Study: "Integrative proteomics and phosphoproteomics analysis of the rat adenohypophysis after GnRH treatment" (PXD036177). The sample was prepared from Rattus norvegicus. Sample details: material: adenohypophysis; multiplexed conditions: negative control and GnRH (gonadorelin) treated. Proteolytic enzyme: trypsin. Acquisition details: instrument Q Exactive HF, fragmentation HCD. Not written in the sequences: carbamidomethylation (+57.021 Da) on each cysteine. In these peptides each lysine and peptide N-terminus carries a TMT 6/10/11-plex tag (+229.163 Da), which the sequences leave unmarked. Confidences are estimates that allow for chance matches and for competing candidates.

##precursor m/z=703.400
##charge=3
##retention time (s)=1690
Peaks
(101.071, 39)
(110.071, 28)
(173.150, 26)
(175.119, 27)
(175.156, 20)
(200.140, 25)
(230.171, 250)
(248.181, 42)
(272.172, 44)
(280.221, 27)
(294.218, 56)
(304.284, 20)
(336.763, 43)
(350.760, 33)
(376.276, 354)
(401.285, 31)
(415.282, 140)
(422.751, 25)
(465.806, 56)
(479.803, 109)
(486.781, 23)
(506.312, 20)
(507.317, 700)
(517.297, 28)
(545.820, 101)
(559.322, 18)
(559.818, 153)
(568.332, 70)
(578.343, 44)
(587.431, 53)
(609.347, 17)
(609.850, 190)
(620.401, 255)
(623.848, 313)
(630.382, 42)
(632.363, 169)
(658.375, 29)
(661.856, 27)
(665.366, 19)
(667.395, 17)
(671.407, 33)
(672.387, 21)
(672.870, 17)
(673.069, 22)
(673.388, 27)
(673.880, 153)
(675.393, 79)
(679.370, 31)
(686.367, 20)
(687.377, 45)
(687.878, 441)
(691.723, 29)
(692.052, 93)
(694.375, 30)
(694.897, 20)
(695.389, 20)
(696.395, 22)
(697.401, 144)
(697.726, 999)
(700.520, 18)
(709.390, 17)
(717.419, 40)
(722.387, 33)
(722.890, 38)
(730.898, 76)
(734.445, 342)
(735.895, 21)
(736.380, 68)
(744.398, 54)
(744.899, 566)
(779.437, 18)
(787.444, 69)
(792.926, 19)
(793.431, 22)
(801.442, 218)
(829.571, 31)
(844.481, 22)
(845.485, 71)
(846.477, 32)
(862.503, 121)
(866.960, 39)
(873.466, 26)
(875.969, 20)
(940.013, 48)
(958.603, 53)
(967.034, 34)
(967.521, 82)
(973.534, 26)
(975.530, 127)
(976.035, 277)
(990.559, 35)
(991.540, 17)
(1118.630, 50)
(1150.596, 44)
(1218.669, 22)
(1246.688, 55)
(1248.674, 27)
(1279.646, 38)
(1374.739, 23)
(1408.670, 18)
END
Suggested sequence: KIEECQQNIMK
Assignment confidence: 99%
Alternatives: none in contention
Modified residues: only the fixed ones; Molecular formula: C82[13C]12H161N20[15N]3O26S2; Monoisotopic mass: 2107.1738 Da; Explained intensity: 67%; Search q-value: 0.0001; Neutral mass: 2107.178 Da
Peak assignments: 101.07 is imm Q; 230.17 is tag ion; 294.22 is b1^2+; 350.76 is b2^2+; 376.28 is y1; 415.28 is b3^2+; 479.80 is b4^2+; 507.32 is y2; 559.82 is b5^2+; 587.43 is b1; 620.40 is y3; 623.85 is b6^2+; 679.37 is b7-NH3^2+; 687.88 is b7^2+; 697.40 is parent-H2O^3+; 697.73 is parent-NH3^3+; 700.52 is b2; 717.42 is y4-NH3; 734.45 is y4; 735.90 is b8-H2O^2+; 736.38 is b8-NH3^2+; 744.90 is b8^2+; 792.93 is b9-NH3^2+; 793.43 is b9-NH3^2+ isotope; 801.44 is b9^2+; 845.49 is y5-NH3; 862.50 is y5; 866.96 is b10^2+; 958.60 is b4; 973.53 is y6-NH3; 990.56 is y6; 1118.63 is b5; 1150.60 is y7; 1246.69 is b6; 1279.65 is y8; 1374.74 is b7; 1408.67 is y9